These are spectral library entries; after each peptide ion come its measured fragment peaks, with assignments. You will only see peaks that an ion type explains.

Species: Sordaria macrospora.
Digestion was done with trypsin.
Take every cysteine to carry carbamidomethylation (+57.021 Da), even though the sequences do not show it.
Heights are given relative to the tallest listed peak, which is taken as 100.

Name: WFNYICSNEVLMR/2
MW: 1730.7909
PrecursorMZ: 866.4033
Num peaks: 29
120.078 9 immonium F
136.075 6 immonium Y
159.092 42 immonium W
175.119 13 y1
250.118 19 int. NY-CO
262.118 9 int. FN
278.113 10 int. NY
289.133 40 y2-NH3
306.160 62 y2
334.154 34 b2
391.198 10 int. NYI
419.242 16 y3
425.180 10 int. FNY
431.170 12 b3-NH3
448.197 31 b3
518.310 10 y4
583.269 11 a4
594.235 7 b4-NH3
611.262 13 b4
647.353 7 y5
761.393 10 y6
848.430 34 y7
991.436 6 y8-NH3
1008.454 91 y8
1009.467 100 y8+i
1121.543 93 y9
1284.606 39 y10
1398.656 24 y11
1557.697 10 b12
Posterior probability: 99%

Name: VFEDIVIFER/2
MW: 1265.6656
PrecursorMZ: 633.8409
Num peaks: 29
120.081 76 immonium F
175.119 16 y1
201.123 2 int. DI-CO
213.161 3 int. IV
219.149 93 a2
229.119 2 int. DI
245.077 2 int. ED
247.144 38 b2
249.124 6 int. FE-CO
277.119 14 int. FE
304.163 3 y2
328.186 5 int. DIV
358.162 4 int. EDI
376.189 4 b3
392.145 19 int. FED
434.202 6 y3-NH3
451.230 17 y3
491.215 13 b4
505.226 4 int. FEDI
547.291 2 y4-NH3
564.314 37 y4
576.302 6 a5
604.300 3 b5
663.384 65 y5
776.467 34 y6
891.491 58 y7
1002.528 9 y8-H2O
1020.536 100 y8
1167.611 22 y9
Posterior probability: 99%

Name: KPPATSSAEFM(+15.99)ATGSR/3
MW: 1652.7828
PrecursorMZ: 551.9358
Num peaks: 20
175.119 14 y1
226.156 5 b2
249.123 26 int. EF-CO
277.118 16 int. EF
295.110 4 int. FM(+15.99)
319.172 21 y3
393.186 7 y7^2
420.221 45 y4
473.247 10 y5-H2O
491.258 100 y5
574.295 33 y6-CH4SO
638.293 35 y6
651.347 8 b7-H2O
669.355 12 b7
721.361 32 y7-CH4SO
740.392 31 b8
785.362 21 y7
850.400 6 y8-CH4SO
869.436 76 b9
1016.505 22 b10
Posterior probability: 99%